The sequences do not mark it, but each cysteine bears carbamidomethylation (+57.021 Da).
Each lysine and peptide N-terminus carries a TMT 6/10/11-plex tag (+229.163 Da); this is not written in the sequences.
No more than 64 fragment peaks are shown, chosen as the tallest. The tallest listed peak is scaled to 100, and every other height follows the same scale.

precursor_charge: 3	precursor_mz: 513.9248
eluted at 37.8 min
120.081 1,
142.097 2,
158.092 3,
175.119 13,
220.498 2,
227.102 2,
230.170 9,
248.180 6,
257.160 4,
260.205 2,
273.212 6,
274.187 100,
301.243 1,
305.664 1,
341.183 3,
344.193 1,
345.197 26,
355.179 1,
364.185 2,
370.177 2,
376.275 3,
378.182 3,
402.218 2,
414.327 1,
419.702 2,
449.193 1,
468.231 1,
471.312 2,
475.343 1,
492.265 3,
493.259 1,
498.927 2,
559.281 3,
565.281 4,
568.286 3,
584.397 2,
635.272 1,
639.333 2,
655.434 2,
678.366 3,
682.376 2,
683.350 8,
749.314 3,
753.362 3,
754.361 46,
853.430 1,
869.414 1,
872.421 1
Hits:
  GDYIINWCNR	90%
Formula: C65[13C]4H103N18[15N]O19S; Precursor mass error: +1.5 ppm; Explained intensity: 13%; Backbone bonds with an ion: 7 of 9; From protein: Valine--tRNA ligase (valS, A0ABX6NJ08); Taxon: Oceanidesulfovibrio marinus; Stretches of unproven order: G1-D2, C8-N9
Peak annotations: 158.092 -> y1-NH3 | 175.119 -> y1 | 230.170 -> intact tag | 402.218 -> b2 | 449.193 -> y3 | 565.281 -> b3 | 635.272 -> y4 | 678.366 -> b4 | 749.314 -> y5

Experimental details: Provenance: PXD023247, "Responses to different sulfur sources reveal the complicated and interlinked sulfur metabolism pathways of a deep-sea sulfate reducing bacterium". This sample is of Oceanidesulfovibrio marinus origin. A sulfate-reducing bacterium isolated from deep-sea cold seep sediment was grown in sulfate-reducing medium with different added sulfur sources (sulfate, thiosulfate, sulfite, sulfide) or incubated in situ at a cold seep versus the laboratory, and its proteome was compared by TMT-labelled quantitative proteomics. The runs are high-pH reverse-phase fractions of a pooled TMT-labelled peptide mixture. The sample: run type: fraction series; strain: CS1; material: cells. Proteolytic enzyme: trypsin. Run on Q Exactive Plus, fragmented with HCD.